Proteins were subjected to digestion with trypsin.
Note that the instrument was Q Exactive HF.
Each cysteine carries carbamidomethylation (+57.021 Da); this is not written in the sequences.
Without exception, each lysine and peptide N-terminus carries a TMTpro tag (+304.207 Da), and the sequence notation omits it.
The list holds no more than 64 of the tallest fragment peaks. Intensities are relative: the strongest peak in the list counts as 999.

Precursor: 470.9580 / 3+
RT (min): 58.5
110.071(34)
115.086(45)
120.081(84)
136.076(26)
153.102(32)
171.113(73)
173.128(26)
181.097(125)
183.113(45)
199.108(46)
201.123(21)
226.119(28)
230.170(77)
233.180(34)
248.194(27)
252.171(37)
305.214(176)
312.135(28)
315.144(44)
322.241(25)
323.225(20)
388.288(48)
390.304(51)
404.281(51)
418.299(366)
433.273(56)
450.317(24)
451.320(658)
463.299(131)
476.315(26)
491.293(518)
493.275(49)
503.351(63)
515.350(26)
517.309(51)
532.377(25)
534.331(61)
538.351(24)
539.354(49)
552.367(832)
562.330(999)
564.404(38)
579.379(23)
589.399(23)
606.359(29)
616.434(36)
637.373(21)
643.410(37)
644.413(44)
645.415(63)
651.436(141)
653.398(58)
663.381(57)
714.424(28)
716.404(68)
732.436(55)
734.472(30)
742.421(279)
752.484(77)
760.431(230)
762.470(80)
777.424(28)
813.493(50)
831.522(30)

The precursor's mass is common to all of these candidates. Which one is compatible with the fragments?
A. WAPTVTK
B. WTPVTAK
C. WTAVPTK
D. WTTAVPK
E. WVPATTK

Answer: A
Tally of matched b and y ions: 7 for A, 2 for B, 4 for C, 2 for D and 3 for E.

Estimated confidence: 0.99
Fragment matches:
- 451.32: y1
- 552.37: y2
- 651.44: y3
- 752.48: y4
- 491.29: b1
- 562.33: b2
- 760.43: b4
- 734.47: y4-H2O
- 831.52: y5-H2O
- 742.42: b4-H2O
- 463.30: a1
- 534.33: a2
- 732.44: a4
- 171.11: internal PT-CO
- 173.13: internal TV-CO
- 181.10: internal PT-H2O
- 183.11: internal TV-H2O
- 199.11: internal PT
- 201.12: internal TV
- 305.21: whole tag